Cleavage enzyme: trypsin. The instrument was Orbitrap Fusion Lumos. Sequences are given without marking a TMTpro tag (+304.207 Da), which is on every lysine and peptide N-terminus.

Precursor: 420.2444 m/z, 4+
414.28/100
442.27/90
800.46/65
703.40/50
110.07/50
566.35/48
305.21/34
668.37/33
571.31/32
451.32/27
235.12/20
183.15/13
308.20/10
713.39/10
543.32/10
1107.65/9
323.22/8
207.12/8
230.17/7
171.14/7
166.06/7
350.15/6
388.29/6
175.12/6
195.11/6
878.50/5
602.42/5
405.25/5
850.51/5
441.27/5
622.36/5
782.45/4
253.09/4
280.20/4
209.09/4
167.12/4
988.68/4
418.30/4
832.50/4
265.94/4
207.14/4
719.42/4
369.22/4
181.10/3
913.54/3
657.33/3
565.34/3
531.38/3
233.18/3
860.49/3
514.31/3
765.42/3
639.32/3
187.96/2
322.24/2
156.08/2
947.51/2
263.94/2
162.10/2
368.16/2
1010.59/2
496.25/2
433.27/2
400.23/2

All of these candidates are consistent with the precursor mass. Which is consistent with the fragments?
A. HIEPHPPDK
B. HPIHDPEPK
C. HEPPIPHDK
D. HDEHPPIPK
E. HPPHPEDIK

Option: C; peptide: HEPPIPHDK.

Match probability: 99%
Matched peaks:
| m/z | ion |
|---|---|
| 110.07 | Imm-H |
| 167.12 | PP-CO internal |
| 195.11 | PP internal |
| 207.12 | PH-CO internal |
| 235.12 | PH internal |
| 253.09 | HD internal |
| 305.21 | cleaved tag |
| 308.20 | PPI internal |
| 350.15 | PHD internal |
| 405.25 | PPIP internal |
| 414.28 | a1 |
| 442.27 | b1 |
| 451.32 | y1 |
| 543.32 | a2 |
| 566.35 | y2 |
| 571.31 | b2 |
| 657.33 | PPIPHD internal |
| 668.37 | b3 |
| 703.40 | y3 |
| 765.42 | b4 |
| 782.45 | y4-H2O |
| 800.46 | y4 |
| 850.51 | a5 |
| 860.49 | b5-H2O |
| 878.50 | b5 |
| 913.54 | y5 |
| 1010.59 | y6 |
| 1107.65 | y7 |